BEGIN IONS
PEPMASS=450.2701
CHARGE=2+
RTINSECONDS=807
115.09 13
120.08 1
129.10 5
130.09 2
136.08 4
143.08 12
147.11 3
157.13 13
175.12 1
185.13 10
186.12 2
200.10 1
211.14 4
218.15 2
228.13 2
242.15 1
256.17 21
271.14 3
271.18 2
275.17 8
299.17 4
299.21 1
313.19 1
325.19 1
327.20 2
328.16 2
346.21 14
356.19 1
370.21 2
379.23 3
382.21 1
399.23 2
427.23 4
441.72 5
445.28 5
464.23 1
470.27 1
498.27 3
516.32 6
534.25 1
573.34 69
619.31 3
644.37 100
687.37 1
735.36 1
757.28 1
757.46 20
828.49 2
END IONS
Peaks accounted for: 147.11 is y1, 218.15 is y2, 275.17 is y3, 346.21 is y4, 445.28 is y5, 516.32 is y6, 573.34 is y7, 644.37 is y8, 757.46 is y9, 379.23 is y9++, 828.49 is y10, 143.08 is b2, 256.17 is b3, 327.20 is b4, 129.10 is y1-H2O, 130.09 is y1-NH3, 115.09 is a2, 299.21 is a4, 157.13 is internal AI-CO, 185.13 is internal AI, 200.10 is internal AGA, 228.13 is internal GAV, 242.15 is internal IAG, 299.17 is internal AGAV, 313.19 is internal AIAG
Candidate: AAIAGAVAGAK
Probability correct: 99%
Molecular formula: C39H70N12O12; Cleavages seen: 10 of 10; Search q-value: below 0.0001; Measured neutral mass: 898.526 Da; Order not shown by the fragments: none

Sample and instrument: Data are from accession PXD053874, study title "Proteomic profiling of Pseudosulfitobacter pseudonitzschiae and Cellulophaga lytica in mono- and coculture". Species listed for the study: Cellulophaga lytica and Pseudosulfitobacter pseudonitzschiae. Sample conditions: material: cells from agar colonies; medium: RMAR agar (1.2% agar). Enzyme: trypsin. The fragmentation method was HCD, and the measurements were made on Orbitrap Exploris 480.